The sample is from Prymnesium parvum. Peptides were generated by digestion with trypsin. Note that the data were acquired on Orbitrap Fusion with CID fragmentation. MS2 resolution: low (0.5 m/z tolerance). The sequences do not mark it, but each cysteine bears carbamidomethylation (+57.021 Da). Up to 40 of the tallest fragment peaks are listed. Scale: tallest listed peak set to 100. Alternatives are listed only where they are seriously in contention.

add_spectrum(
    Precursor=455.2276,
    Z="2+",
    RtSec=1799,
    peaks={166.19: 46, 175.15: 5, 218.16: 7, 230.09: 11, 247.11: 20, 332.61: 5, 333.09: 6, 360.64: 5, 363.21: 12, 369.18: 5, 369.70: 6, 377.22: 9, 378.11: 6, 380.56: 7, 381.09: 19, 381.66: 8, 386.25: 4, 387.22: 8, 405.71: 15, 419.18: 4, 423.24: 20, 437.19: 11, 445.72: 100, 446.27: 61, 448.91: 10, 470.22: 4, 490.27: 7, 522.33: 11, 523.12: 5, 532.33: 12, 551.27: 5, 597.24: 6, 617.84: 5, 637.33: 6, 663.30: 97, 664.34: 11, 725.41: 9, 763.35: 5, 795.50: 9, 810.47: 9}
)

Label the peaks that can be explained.
ion	m/z
y6	663.30
prec-H2O²⁺	446.27
b2	247.11
y7²⁺	405.71
y5	532.33
y6+i	664.34
a4	437.19
b2-NH3	230.09
y7	810.47
y2	218.16
b3	378.11
a5	551.27
b7	763.35

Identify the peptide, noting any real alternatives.
VM[Oxidation]MSNIAK [very high, 99%]

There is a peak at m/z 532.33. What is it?
Peak m/z 532.33 -> y5: the last 5 residues (SNIAK), charge 1+.

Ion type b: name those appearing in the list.
b2, b3 and b7.

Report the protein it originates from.
Uncharacterized protein (AB1Y20_018840, A0AB34JQK4), residues 123 to 130.

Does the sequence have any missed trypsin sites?
Count: 0.